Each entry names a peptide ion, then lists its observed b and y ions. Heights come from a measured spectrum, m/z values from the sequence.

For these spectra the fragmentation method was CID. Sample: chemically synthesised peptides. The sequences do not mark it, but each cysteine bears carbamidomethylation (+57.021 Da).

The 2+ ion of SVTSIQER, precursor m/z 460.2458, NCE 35
[175.119]=0.03 y1
[187.108]=0.27 b2
[288.155]=0.10 b3
[304.162]=0.05 y2
[367.196]=0.35 y6 2+
[375.187]=0.02 b4
[416.730]=0.04 y7 2+
[432.220]=0.22 y3
[488.271]=0.05 b5
[545.304]=0.09 y4
[616.330]=0.03 b6
[632.336]=0.21 y5
[733.384]=1.00 y6
[745.373]=0.01 b7

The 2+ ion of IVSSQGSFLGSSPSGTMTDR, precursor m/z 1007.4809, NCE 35
[391.194]=0.06 y3
[515.282]=0.04 b5
[522.234]=0.09 y4
[572.304]=0.02 b6
[623.282]=0.06 y5
[659.336]=0.04 b7
[680.303]=0.13 y6
[767.335]=0.05 y7
[806.404]=0.11 b8
[814.373]=0.08 y16 2+
[857.889]=0.02 y17 2+
[864.388]=1.00 y8
[901.405]=0.59 y18 2+
[919.488]=0.22 b9
[951.420]=0.56 y9
[976.510]=0.09 b10
[1038.452]=0.28 y10
[1063.542]=0.09 b11
[1095.474]=0.99 y11
[1150.574]=0.14 b12
[1208.558]=0.35 y12
[1334.659]=0.02 b14
[1355.626]=0.12 y13
[1442.658]=0.05 y14
[1492.728]=0.02 b16
[1499.679]=0.12 y15
[1623.768]=0.01 b17
[1627.738]=0.01 y16

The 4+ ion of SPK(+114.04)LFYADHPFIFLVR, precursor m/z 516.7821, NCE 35
[175.119]=0.03 y1
[185.092]=0.03 b2
[194.139]=0.02 y3 2+
[267.674]=0.14 y4 2+
[270.661]=0.03 b4 2+
[274.187]=0.22 y2
[324.216]=0.03 y5 2+
[344.195]=0.25 b5 2+
[381.882]=0.02 y9 3+
[387.271]=0.35 y3
[397.750]=0.04 y6 2+
[405.561]=0.03 y10 3+
[424.212]=0.01 b10 3+
[425.727]=0.28 b6 2+
[427.230]=0.12 b3
[446.276]=0.19 y7 2+
[459.915]=0.71 y11 3+
[461.245]=0.13 b7 2+
[473.235]=0.11 b11 3+
[508.938]=0.10 y12 3+
[534.340]=0.28 y4
[540.314]=0.13 b4
[546.633]=0.01 y13 3+
[559.952]=0.03 b13 3+
[572.319]=0.28 y9 2+
[587.288]=0.14 b9 2+
[597.647]=0.68 b14 3+
[607.838]=0.71 y10 2+
[627.345]=0.08 y14 3+
[630.670]=0.01 b15 3+
[635.814]=0.02 b10 2+
[647.424]=0.04 y5
[659.696]=0.09 y15 3+
[687.382]=0.21 b5
[689.369]=1.00 y11 2+
[709.349]=0.31 b11 2+
[762.904]=0.08 y12 2+
[765.891]=0.44 b12 2+
[819.446]=0.01 y13 2+
[839.425]=0.27 b13 2+
[850.446]=0.03 b6
[891.545]=0.03 y7

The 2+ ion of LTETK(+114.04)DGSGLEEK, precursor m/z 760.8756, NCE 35
[276.155]=0.07 y2
[331.671]=0.01 y6 2+
[344.182]=0.07 b3
[360.182]=0.02 y7 2+
[401.701]=0.02 b6 2+
[405.198]=0.16 y3
[430.211]=0.02 b7 2+
[445.229]=0.06 b4
[502.238]=0.02 b9 2+
[518.282]=0.10 y4
[538.765]=0.06 y9 2+
[558.780]=0.02 b10 2+
[575.304]=0.25 y5
[589.288]=0.29 y10 2+
[653.810]=0.42 y11 2+
[662.336]=0.14 y6
[687.367]=0.30 b5
[687.823]=0.11 b12 2+
[704.334]=1.00 y12 2+
[719.357]=0.72 y7
[802.394]=0.36 b6
[834.384]=0.74 y8
[859.416]=0.06 b7
[946.448]=0.07 b8
[1003.469]=0.02 b9
[1076.522]=0.33 y9
[1116.553]=0.18 b10
[1177.570]=0.28 y10
[1245.596]=0.19 b11
[1306.612]=0.14 y11
[1374.638]=0.10 b12

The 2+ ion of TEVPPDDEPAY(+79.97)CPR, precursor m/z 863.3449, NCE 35
[427.219]=0.02 b4
[432.202]=0.03 y3
[524.271]=0.01 b5
[650.239]=0.02 y10 2+
[675.232]=0.04 y4
[698.766]=1.00 y11 2+
[746.269]=0.02 y5
[748.300]=0.17 y12 2+
[754.325]=0.03 b7
[812.821]=0.02 y13 2+
[843.322]=0.09 y6
[883.368]=0.04 b8
[972.365]=0.03 y7
[1087.391]=0.02 y8
[1294.488]=0.02 b11
[1299.471]=0.03 y10
[1396.524]=0.05 y11
[1454.518]=0.01 b12

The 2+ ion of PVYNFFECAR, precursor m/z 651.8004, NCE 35
[197.128]=0.09 b2
[246.156]=0.02 y2
[360.192]=0.10 b3
[406.187]=0.15 y3
[474.235]=0.10 b4
[535.229]=0.20 y4
[553.740]=0.04 y8 2+
[603.274]=0.03 y9 2+
[621.303]=0.20 b5
[682.298]=0.58 y5
[768.372]=0.06 b6
[829.366]=0.31 y6
[897.414]=0.05 b7
[943.409]=0.38 y7
[1106.472]=1.00 y8
[1128.482]=0.02 b9
[1205.541]=0.06 y9

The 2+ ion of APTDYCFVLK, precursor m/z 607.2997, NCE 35
[260.197]=0.10 y2
[270.145]=0.02 b3
[359.265]=0.06 y3
[385.172]=0.08 b4
[415.217]=0.03 y6 2+
[472.731]=0.02 y7 2+
[506.334]=0.08 y4
[523.255]=0.08 y8 2+
[548.235]=0.06 b5
[571.781]=1.00 y9 2+
[666.364]=0.18 y5
[708.266]=0.02 b6
[829.428]=0.29 y6
[855.334]=0.04 b7
[944.455]=0.21 y7
[954.403]=0.15 b8
[1045.502]=0.33 y8
[1067.487]=0.12 b9
[1142.555]=0.01 y9

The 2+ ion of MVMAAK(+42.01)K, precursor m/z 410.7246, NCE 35
[147.113]=0.01 y1
[231.116]=0.37 b2
[295.670]=0.04 y5 2+
[317.218]=0.04 y2
[345.204]=0.01 y6 2+
[362.157]=0.06 b3
[388.255]=0.07 y3
[433.194]=0.03 b4
[459.293]=0.17 y4
[590.333]=1.00 y5
[674.336]=0.05 b6
[689.401]=0.09 y6

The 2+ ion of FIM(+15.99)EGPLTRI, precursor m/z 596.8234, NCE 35
[261.160]=0.17 b2
[288.203]=0.15 y2
[300.197]=0.03 y5 2+
[389.251]=0.25 y3
[408.195]=0.32 b3
[466.747]=1.00 y8 2+
[502.335]=0.04 y4
[523.289]=0.35 y9 2+
[531.276]=0.86 b9 2+
[537.238]=0.24 b4
[599.388]=0.01 y5
[656.409]=0.67 y6
[691.312]=0.01 b6
[785.452]=0.62 y7
[804.396]=0.12 b7
[905.444]=0.04 b8
[932.487]=0.67 y8
[1045.571]=0.02 y9
[1061.545]=0.04 b9

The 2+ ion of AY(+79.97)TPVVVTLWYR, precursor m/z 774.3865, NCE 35
[315.074]=0.17 b2
[338.182]=0.10 y2
[416.122]=0.52 b3
[468.769]=0.03 y7 2+
[513.174]=0.03 b4
[518.303]=0.01 y8 2+
[524.262]=0.37 y3
[566.829]=0.05 y9 2+
[612.243]=0.43 b5
[617.353]=0.16 y10 2+
[637.346]=0.15 y4
[711.311]=0.46 b6
[738.393]=0.80 y5
[810.380]=0.39 b7
[837.462]=0.75 y6
[911.427]=0.07 b8
[936.530]=0.85 y7
[1024.511]=0.19 b9
[1035.599]=0.05 y8
[1132.651]=1.00 y9
[1210.591]=0.12 b10
[1233.699]=0.14 y10
[1373.654]=0.05 b11

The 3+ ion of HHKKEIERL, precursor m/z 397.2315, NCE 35
[138.066]=0.04 b2 2+
[202.114]=0.04 b3 2+
[266.161]=0.54 b4 2+
[275.125]=0.28 b2
[288.203]=0.07 y2
[330.682]=0.17 b5 2+
[387.224]=0.07 b6 2+
[403.220]=0.04 b3
[417.246]=0.15 y3
[451.746]=0.04 b7 2+
[458.285]=0.24 y7 2+
[526.814]=1.00 y8 2+
[530.330]=0.30 y4
[531.315]=0.11 b4
[659.372]=0.37 y5
[660.358]=0.11 b5
[787.467]=0.07 y6

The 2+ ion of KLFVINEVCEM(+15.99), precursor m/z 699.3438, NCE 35
[242.186]=0.03 b2
[295.096]=0.14 y2
[389.255]=0.13 b3
[455.126]=0.73 y3
[472.284]=0.01 b8 2+
[488.323]=0.46 b4
[552.299]=0.02 b9 2+
[554.195]=0.32 y4
[601.407]=0.99 b5
[616.821]=0.09 b10 2+
[683.237]=0.17 y5
[715.450]=0.15 b6
[797.280]=0.89 y6
[844.493]=0.37 b7
[910.365]=0.57 y7
[943.561]=1.00 b8
[1009.433]=0.21 y8
[1103.592]=0.50 b9
[1156.501]=0.11 y9
[1232.634]=0.46 b10

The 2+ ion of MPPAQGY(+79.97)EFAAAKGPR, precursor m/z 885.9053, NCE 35
[272.172]=0.04 y2
[326.153]=0.03 b3
[329.193]=0.10 y3
[397.190]=0.05 b4
[409.238]=0.02 y8 2+
[457.288]=0.07 y4
[525.249]=0.07 b5
[528.325]=0.14 y5
[582.270]=0.13 b6
[599.362]=0.14 y6
[623.784]=0.03 y11 2+
[670.399]=0.11 y7
[721.812]=0.05 b13 2+
[723.332]=0.20 y13 2+
[750.323]=0.03 b14 2+
[771.859]=1.00 y14 2+
[817.468]=0.09 y8
[820.385]=0.88 y15 2+
[825.300]=0.06 b7
[946.510]=0.08 y9
[954.343]=0.05 b8
[1101.411]=0.06 b9
[1172.448]=0.05 b10
[1189.540]=0.02 y10
[1243.485]=0.06 b11
[1246.562]=0.27 y11
[1314.522]=0.09 b12
[1442.617]=0.11 b13
[1445.657]=0.16 y13
[1542.710]=0.22 y14
[1596.692]=0.02 b15

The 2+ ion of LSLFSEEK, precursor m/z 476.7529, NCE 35
[147.113]=0.02 y1
[201.123]=0.30 b2
[276.155]=0.07 y2
[314.207]=0.05 b3
[376.695]=0.21 y6 2+
[405.198]=0.04 y3
[420.211]=0.04 y7 2+
[461.276]=0.12 b4
[492.230]=0.31 y4
[548.308]=0.01 b5
[639.298]=0.71 y5
[677.350]=0.04 b6
[752.383]=1.00 y6
[806.393]=0.02 b7
[839.415]=0.29 y7